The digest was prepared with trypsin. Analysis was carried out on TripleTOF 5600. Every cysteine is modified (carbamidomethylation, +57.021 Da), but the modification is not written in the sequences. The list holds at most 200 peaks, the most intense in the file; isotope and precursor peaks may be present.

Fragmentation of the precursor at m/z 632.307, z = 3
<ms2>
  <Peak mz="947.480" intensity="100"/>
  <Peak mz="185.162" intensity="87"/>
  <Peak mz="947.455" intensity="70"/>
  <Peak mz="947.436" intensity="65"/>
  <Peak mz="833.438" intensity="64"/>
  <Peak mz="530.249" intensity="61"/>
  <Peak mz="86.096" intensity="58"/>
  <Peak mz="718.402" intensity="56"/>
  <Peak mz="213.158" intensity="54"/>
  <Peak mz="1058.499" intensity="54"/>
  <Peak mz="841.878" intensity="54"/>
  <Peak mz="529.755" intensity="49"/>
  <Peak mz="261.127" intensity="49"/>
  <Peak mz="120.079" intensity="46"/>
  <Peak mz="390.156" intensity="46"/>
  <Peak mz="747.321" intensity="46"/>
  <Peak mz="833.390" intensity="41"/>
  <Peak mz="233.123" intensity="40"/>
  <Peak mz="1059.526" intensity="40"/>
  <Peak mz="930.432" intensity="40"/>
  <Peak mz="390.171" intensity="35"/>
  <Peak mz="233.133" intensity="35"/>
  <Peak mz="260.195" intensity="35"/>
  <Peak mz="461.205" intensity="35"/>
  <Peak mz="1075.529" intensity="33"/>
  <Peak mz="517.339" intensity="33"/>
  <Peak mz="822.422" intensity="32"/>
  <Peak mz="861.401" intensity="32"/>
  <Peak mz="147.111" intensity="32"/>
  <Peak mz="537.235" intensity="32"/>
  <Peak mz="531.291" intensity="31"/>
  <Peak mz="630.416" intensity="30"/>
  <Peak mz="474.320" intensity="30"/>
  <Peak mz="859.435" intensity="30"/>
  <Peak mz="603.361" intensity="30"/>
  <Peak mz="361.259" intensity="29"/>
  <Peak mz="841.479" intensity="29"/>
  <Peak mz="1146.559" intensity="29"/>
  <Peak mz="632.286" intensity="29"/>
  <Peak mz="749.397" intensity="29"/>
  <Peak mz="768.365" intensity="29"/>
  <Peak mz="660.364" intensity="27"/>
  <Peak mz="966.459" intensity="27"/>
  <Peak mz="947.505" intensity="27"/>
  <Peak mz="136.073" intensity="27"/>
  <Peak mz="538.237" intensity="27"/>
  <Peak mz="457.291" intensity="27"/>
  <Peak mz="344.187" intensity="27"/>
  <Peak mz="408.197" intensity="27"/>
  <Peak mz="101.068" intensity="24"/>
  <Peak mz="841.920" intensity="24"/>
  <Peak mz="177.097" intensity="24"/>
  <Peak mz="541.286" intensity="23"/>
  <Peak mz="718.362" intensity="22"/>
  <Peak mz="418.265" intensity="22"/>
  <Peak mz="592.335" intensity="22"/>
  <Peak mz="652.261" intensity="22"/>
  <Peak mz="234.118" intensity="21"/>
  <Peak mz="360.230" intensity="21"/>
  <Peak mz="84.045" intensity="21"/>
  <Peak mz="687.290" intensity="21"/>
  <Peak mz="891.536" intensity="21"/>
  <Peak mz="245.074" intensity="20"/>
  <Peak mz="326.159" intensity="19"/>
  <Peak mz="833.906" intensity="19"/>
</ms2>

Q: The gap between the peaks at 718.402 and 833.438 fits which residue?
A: The interval measures 115.036 and matches aspartate (D), residue mass 115.027.

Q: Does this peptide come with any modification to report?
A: No, nothing to report.

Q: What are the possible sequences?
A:
- VIFPYEAQNDDELTIK (prob. 90%)

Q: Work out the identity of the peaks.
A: y1 +K at 147.111 | y2 +I at 260.195 | y4 +LT at 474.320 | y5 +E at 603.361 | y6 +D at 718.402 | y7 +D at 833.438 | y8 +N at 947.480 | y9 +Q at 1075.529 | y10 +A at 1146.559 | y13^2 +PYE at 768.365 | b2 +VI at 213.158 | b3 +F at 360.230 | b6 +PYE at 749.397 | y8-NH3 at 930.432 | y9-NH3 at 1058.499 | y9-NH3^2 at 529.755 | y14-NH3^2 at 833.390 | a2 at 185.162 | int(PYEA) at 461.205 | int(FPYE) at 537.235 | imm. E-H2O at 84.045 | imm. L/I at 86.096 | imm. F at 120.079